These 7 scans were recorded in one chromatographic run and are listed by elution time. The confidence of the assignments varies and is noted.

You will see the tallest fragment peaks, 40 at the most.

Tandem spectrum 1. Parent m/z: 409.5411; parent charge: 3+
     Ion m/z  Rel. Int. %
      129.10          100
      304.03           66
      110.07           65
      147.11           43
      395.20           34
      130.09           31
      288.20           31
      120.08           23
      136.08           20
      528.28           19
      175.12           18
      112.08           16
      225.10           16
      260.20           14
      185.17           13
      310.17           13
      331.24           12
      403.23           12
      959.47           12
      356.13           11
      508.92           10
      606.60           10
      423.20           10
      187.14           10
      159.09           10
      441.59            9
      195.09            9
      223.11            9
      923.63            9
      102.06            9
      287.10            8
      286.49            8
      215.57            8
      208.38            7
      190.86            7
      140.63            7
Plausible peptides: {"KGVDGAM(+15.99)ELYK": "probable, 85%"}
Protein match: Pyruvate flavodoxin oxidoreductase subunit delta (porD, A0AAI8MLW5)
Taxon: Helicobacter cinaedi
Order taken from the database: K1-A6, M7-L9
Ions assigned:
y1	147.11
y2	310.17
b6	528.28
y1-H2O	129.10
y1-NH3	130.09
immonium E	102.06
immonium Y	136.08

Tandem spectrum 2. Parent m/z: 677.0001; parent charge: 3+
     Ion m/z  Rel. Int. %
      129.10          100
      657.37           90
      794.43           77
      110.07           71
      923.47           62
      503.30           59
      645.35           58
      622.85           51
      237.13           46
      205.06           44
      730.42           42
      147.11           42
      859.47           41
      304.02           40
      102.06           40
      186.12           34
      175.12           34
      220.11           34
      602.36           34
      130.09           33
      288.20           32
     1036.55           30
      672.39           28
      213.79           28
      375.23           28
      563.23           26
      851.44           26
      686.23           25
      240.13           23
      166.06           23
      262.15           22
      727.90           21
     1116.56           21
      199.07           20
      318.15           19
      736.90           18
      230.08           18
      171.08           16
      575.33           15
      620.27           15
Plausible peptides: unassigned
Part of the spectrum fits: GM(+15.99)IIEHPNSAIR/2 at m/z 677.35, with y1 175.12, b2 205.06, y2 288.20, b3 318.15, y6 657.37, y7 794.43, y8 923.47, y9 1036.55

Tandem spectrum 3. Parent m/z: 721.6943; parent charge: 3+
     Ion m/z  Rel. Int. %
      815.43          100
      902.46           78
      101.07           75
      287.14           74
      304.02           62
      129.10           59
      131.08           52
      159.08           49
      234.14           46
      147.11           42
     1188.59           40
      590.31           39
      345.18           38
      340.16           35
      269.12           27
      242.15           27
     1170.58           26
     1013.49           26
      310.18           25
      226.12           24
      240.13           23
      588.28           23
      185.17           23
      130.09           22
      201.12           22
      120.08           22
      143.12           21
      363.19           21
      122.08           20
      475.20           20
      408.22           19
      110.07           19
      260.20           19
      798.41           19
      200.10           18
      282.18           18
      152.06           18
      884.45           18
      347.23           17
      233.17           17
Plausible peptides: no reliable match
Part of the spectrum fits: SAQMGIGSLQGTQSPQNIESK/3 at m/z 721.02, with y1 147.11, b2 159.08, y2 234.14, b3 287.14, y3 363.19, b5 475.20, b6 588.28, y5 590.31, y7 815.43, y8 902.46, y11 1188.59

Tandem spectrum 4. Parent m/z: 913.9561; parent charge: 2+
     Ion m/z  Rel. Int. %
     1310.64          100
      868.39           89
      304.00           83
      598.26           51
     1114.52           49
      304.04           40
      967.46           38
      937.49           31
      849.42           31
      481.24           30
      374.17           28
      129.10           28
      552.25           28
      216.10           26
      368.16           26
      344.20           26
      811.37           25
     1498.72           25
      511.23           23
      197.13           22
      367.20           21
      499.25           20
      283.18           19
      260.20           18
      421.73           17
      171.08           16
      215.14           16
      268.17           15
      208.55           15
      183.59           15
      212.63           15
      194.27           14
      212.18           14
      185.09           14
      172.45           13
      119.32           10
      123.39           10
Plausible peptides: not identified

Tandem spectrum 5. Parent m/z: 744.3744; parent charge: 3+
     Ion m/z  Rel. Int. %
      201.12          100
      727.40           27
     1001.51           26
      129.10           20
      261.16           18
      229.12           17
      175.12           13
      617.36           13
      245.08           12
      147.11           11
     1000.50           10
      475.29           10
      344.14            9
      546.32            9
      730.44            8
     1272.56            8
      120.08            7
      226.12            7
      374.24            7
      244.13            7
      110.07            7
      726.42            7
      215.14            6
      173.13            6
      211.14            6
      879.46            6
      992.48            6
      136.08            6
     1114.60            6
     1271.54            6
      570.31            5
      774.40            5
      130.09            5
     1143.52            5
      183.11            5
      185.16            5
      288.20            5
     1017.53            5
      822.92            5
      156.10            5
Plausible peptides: not identified

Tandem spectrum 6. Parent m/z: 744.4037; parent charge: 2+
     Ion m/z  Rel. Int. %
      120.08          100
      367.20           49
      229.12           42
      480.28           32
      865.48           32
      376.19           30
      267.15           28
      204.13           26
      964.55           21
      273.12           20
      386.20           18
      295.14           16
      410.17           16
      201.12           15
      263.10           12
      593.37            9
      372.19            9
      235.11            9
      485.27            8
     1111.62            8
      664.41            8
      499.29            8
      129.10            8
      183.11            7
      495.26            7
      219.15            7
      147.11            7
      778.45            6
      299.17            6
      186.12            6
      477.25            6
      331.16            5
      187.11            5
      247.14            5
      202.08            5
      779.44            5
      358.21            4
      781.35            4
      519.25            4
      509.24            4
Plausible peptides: no confident match

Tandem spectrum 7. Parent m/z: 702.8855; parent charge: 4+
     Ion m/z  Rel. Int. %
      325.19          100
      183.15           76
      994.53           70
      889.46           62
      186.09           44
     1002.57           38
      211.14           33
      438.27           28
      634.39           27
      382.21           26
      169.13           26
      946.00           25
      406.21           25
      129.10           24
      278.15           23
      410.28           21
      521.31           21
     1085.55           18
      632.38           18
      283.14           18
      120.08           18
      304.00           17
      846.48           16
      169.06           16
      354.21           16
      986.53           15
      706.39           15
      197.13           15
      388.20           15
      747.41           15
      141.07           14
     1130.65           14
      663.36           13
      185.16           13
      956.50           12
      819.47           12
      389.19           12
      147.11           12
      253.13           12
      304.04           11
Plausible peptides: no confident match

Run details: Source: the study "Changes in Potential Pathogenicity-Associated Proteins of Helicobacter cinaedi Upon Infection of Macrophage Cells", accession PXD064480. Sample organism: Helicobacter cinaedi CCUG 18818 = ATCC BAA-847. Sample conditions: strain: ATCC BAA-847. The proteins were cleaved with trypsin. Spectra were acquired on Q Exactive HF.